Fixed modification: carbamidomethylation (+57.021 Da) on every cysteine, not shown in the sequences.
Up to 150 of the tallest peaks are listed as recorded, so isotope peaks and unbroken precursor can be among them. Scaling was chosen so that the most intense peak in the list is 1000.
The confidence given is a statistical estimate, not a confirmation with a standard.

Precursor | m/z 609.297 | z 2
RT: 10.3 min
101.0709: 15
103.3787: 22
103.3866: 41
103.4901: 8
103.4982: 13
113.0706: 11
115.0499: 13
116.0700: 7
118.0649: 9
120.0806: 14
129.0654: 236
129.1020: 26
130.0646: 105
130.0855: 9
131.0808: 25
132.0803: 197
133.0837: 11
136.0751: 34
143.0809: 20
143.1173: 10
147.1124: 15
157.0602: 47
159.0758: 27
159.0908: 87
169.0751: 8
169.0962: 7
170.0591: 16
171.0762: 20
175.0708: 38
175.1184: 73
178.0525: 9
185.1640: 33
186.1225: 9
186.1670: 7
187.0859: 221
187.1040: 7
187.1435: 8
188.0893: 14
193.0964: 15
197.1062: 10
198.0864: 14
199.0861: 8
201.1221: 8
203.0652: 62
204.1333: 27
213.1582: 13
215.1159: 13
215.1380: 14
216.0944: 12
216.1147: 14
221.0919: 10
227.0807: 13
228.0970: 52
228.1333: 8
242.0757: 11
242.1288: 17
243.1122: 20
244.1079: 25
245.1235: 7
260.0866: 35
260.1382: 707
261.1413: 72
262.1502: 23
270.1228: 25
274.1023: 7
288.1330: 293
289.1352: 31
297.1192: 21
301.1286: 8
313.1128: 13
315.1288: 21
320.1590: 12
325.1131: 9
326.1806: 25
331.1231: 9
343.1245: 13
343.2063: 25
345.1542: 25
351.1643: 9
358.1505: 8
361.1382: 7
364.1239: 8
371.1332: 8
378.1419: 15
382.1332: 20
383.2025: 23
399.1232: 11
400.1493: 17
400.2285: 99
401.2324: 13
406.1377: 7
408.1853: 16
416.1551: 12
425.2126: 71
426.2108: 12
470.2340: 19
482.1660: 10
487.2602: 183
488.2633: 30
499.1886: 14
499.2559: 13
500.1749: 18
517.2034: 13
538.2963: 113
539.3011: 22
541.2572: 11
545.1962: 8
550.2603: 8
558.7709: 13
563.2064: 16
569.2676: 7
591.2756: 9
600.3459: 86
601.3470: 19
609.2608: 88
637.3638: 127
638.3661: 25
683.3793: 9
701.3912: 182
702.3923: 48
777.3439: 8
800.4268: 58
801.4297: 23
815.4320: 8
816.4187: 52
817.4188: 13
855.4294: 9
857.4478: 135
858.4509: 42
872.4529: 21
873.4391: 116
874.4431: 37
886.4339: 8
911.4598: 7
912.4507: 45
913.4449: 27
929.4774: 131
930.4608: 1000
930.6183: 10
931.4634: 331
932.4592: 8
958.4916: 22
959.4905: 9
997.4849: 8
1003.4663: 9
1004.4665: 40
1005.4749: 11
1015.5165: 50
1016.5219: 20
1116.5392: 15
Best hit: SDGTGYVIYSR (confidence 0.90)
Modified residues: none; Elemental formula: C53H80N14O19; Calculated mass: 1216.5724 Da; Share of listed intensity explained: 16%; Source protein: RNA-binding region RNP-1 domain-containing protein (DDB_G0285361, Q54NB4); Residues: 280-290; Organism: Dictyostelium discoideum; Neutral mass: 1216.579 Da; Order not shown by the fragments: S1-D2
Ion assignments: imm. Y = 136.0751; a2+ = 175.0708; y1+ = 175.1184; b2+ = 203.0652; b3-H2O+ = 242.0757; y2-NH3+ = 245.1235; b3+ = 260.0866; y2+ = 262.1502; b4-H2O+ = 343.1245; b4+ = 361.1382; b5-H2O+ = 400.1493; y3-NH3+ = 408.1853; y3+ = 425.2126; y9-H2O++ = 499.2559; y4+ = 538.2963; y4+ iso1 = 539.3011; b6-H2O+ = 563.2064; y5+ = 637.3638; y5+ iso1 = 638.3661; y6+ = 800.4268; y6+ iso1 = 801.4297; y7+ = 857.4478; y7+ iso1 = 858.4509; y8+ = 958.4916; y8+ iso1 = 959.4905; y9+ = 1015.5165; y9+ iso1 = 1016.5219

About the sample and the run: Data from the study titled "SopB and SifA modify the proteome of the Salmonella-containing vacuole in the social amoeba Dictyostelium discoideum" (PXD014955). The study's record names Dictyostelium discoideum and Salmonella enterica subsp. enterica serovar Typhimurium str. 14028S. Conditions of this sample: fraction: gel slice 7. The digest was prepared with trypsin. Instrument: Q Exactive; fragmentation: HCD.